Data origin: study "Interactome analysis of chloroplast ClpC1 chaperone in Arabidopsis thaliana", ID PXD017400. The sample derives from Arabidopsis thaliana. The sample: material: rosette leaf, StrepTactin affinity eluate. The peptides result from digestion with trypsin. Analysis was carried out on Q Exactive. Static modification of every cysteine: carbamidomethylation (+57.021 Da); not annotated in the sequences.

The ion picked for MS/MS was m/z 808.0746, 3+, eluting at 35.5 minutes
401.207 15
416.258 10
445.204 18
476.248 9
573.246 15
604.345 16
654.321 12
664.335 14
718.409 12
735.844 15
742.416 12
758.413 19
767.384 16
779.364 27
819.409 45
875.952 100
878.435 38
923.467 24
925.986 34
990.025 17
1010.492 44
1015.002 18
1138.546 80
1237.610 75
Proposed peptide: DSLEQVISEALVQSGFDKSDVR (0.90)
Molecular formula: C103H168N28O39 | Intensity explained: 64% | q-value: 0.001 | Neutral mass: 2421.202 Da
Explained peaks:
ion	m/z
y4	476.248
b5	573.246
y5	604.345
b6-H2O	654.321
b7-H2O	767.384
y15²⁺	819.409
y16²⁺	875.952
y8	923.467
y9	1010.492
y10	1138.546
y11	1237.610